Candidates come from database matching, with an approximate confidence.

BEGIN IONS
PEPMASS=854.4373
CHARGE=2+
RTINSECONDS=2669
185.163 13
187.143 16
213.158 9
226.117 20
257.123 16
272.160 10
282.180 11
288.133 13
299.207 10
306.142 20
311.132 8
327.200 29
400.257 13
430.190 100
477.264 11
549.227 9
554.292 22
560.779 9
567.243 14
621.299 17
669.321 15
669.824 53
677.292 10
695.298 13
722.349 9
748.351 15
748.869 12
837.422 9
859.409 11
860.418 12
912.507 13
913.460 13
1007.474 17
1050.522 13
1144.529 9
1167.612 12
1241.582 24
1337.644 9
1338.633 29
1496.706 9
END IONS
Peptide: VLSAPPHFHFGQTNR
Match confidence: very likely
PTMs: none | Chemical formula: C78H114N24O20 | Precursor mass error: -2.4 ppm | Explained intensity: 13% | Bond coverage: 4 of 14 | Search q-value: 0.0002 | Organism: Homo sapiens | Measured neutral mass: 1706.860 Da | Order not shown by the fragments: V1-L2, S3-A4, P5-F8, F10-R15
Matched peaks:
- 722.349: y6
- 859.409: y7
- 1337.644: y11
- 669.321: y11^2
- 748.351: y13^2
- 213.158: b2
- 282.180: b3-18
- 185.163: a2

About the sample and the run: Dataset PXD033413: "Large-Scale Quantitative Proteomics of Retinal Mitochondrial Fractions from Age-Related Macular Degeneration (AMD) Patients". Organism(s): Homo sapiens. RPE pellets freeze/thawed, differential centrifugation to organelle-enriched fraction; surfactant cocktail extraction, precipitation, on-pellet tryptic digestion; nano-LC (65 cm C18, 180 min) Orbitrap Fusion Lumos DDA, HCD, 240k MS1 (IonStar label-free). Recorded for this sample: material: retinal pigment epithelium, organelle-enriched fraction; clinical group: early AMD (Minnesota Grading System stage 2). Enzyme used for proteolysis: trypsin. Instrument used: Orbitrap Fusion Lumos.